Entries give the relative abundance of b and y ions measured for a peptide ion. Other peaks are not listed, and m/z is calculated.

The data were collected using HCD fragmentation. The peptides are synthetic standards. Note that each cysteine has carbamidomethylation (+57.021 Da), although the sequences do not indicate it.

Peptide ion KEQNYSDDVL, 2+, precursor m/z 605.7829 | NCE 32
1. mz:132.102 int:28 "y1"
2. mz:231.170 int:5 "y2"
3. mz:258.145 int:2 "b2"
4. mz:375.674 int:2 "b6²⁺"
5. mz:386.203 int:7 "b3"
6. mz:500.246 int:8 "b4"
7. mz:663.310 int:15 "b5"
8. mz:750.342 int:7 "b6"
9. mz:865.369 int:12 "b7"
10. mz:980.396 int:100 "b8"
11. mz:1079.464 int:10 "b9"

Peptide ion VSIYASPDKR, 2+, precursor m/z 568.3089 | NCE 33
1. mz:175.119 int:14 "y1"
2. mz:187.108 int:22 "b2"
3. mz:300.192 int:9 "b3"
4. mz:301.666 int:4 "y5²⁺"
5. mz:303.214 int:65 "y2"
6. mz:337.185 int:4 "y6²⁺"
7. mz:418.241 int:3 "y3"
8. mz:418.717 int:35 "y7²⁺"
9. mz:463.255 int:4 "b4"
10. mz:475.259 int:28 "y8²⁺"
11. mz:515.294 int:21 "y4"
12. mz:518.775 int:30 "y9²⁺"
13. mz:534.292 int:1 "b5"
14. mz:602.326 int:46 "y5"
15. mz:673.363 int:79 "y6"
16. mz:833.404 int:2 "b8"
17. mz:836.426 int:100 "y7"
18. mz:949.510 int:20 "y8"
19. mz:1036.542 int:13 "y9"

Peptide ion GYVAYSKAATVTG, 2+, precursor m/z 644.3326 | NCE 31
1. mz:177.087 int:100 "y2"
2. mz:221.092 int:78 "b2"
3. mz:276.155 int:5 "y3"
4. mz:320.160 int:78 "b3"
5. mz:377.203 int:2 "y4"
6. mz:391.198 int:29 "b4"
7. mz:448.240 int:2 "y5"
8. mz:506.759 int:3 "b10²⁺"
9. mz:554.261 int:10 "b5"
10. mz:606.817 int:3 "b12²⁺"
11. mz:641.293 int:5 "b6"
12. mz:647.372 int:9 "y7"
13. mz:734.404 int:26 "y8"
14. mz:769.388 int:3 "b7"
15. mz:840.425 int:9 "b8"
16. mz:897.468 int:31 "y9"
17. mz:911.462 int:18 "b9"
18. mz:968.505 int:37 "y10"
19. mz:1012.510 int:26 "b10"
20. mz:1067.573 int:7 "y11"
21. mz:1111.578 int:12 "b11"

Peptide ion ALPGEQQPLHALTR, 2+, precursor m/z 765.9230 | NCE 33
1. mz:175.119 int:4 "y1"
2. mz:185.128 int:3 "b2"
3. mz:276.167 int:4 "y2"
4. mz:389.251 int:5 "y3"
5. mz:404.245 int:1 "y7²⁺"
6. mz:460.288 int:10 "y4"
7. mz:532.304 int:2 "y9²⁺"
8. mz:596.825 int:2 "y10²⁺"
9. mz:597.347 int:9 "y5"
10. mz:625.336 int:6 "y11²⁺"
11. mz:673.862 int:100 "y12²⁺"
12. mz:710.431 int:2 "y6"
13. mz:730.404 int:3 "y13²⁺"
14. mz:807.484 int:45 "y7"
15. mz:935.542 int:9 "y8"
16. mz:1063.601 int:6 "y9"
17. mz:1071.558 int:1 "b10"
18. mz:1192.643 int:1 "y10"
19. mz:1249.665 int:4 "y11"
20. mz:1346.718 int:8 "y12"

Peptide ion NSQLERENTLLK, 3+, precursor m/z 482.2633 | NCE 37
1. mz:147.113 int:100 "y1"
2. mz:187.144 int:4 "y3²⁺"
3. mz:202.082 int:24 "b2"
4. mz:260.197 int:63 "y2"
5. mz:330.141 int:6 "b3"
6. mz:373.281 int:10 "y3"
7. mz:429.209 int:2 "b7²⁺"
8. mz:437.261 int:12 "y7²⁺"
9. mz:474.329 int:7 "y4"
10. mz:501.783 int:32 "y8²⁺"
11. mz:558.325 int:39 "y9²⁺"
12. mz:588.372 int:4 "y5"
13. mz:622.354 int:9 "y10²⁺"
14. mz:665.870 int:13 "y11²⁺"
15. mz:717.414 int:3 "y6"
16. mz:873.515 int:2 "y7"
17. mz:1002.558 int:3 "y8"
18. mz:1115.642 int:3 "y9"